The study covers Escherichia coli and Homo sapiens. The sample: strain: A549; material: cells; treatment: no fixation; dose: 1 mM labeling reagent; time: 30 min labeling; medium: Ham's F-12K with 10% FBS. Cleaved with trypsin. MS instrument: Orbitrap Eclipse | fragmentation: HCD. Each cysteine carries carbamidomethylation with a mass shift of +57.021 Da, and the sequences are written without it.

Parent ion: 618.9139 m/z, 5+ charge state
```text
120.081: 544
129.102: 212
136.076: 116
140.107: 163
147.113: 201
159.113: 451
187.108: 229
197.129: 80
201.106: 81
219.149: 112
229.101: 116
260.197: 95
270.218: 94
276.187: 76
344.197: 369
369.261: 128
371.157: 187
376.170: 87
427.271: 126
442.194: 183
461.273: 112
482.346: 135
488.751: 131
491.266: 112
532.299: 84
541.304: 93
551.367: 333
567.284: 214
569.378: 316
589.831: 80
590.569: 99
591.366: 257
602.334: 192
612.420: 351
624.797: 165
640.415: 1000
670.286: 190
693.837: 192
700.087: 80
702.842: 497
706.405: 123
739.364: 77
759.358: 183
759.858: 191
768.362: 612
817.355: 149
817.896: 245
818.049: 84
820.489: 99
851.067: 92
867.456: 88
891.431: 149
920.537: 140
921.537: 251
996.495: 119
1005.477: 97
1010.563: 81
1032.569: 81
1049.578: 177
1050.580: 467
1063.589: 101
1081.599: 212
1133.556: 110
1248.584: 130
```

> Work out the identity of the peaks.
y1 +K	147.113
y2 +L	260.197
y4 +NS	461.273
y6 +YD	739.364
y7 +K	867.456
y8 +E	996.495
y9 +H	1133.556
y9++	567.284
y10 +N(deam)	1248.584
y10++	624.797
y12++ +GV	702.842
y13++ +M	768.362
y14++ +V	817.896
y15++ +F	891.431
y17++ +PM	1005.477
b3 +RVI	369.261
b4 +I	482.346
b5 +S	569.378
b6 +A	640.415
b10	1010.563
b11 +A	1081.599
b11++	541.304
b12++ +P	589.831
y1-H2O	129.102
y12-H2O++	693.837
y13-H2O++	759.358
b2-NH3++	120.081
b5-H2O	551.367
b5-H2O++	276.187
b11-H2O	1063.589
b11-H2O++	532.299
a6	612.420
int PM-CO	201.106
int PM	229.101
int PSAD	371.157
int PMF	376.170
int PSADA	442.194
imm. Y	136.076
y13-H2O++ M+1	759.858

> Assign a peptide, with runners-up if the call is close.
RVIISAPSADAPMFVMGVN(deam)HEKYDNSLK, probability 99%

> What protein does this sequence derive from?
Glyceraldehyde-3-phosphate dehydrogenase (GAPDH, P04406, Homo sapiens), residues 118 to 145.

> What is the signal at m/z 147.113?
Assignment for m/z 147.113: y1, i.e. the last residue (K), charge 1+.